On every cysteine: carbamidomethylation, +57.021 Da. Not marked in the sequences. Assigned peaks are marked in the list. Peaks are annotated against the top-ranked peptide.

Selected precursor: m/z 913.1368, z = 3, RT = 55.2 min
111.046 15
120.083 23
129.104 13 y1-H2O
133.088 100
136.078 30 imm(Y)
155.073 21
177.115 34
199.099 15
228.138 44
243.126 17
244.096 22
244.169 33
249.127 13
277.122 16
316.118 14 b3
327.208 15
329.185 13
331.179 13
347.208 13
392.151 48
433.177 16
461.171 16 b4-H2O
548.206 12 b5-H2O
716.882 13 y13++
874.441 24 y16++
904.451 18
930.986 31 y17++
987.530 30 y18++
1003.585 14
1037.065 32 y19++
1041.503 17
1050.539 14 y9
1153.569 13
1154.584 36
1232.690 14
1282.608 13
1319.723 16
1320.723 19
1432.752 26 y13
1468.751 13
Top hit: EEGYSVVLINSNPATIMTDKEIADK (prob. 90%)
Mods: none
Monoisotopic mass: 2736.3528 Da
Precursor error: +13.1 ppm
Bond coverage: 7 of 24

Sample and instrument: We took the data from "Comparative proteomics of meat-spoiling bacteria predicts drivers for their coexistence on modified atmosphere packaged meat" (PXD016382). Conditions of this sample: material: bacterial cells; medium: meat simulation medium; time: exponential growth phase. The sample was digested using trypsin. Instrument: Q Exactive HF-X, HCD.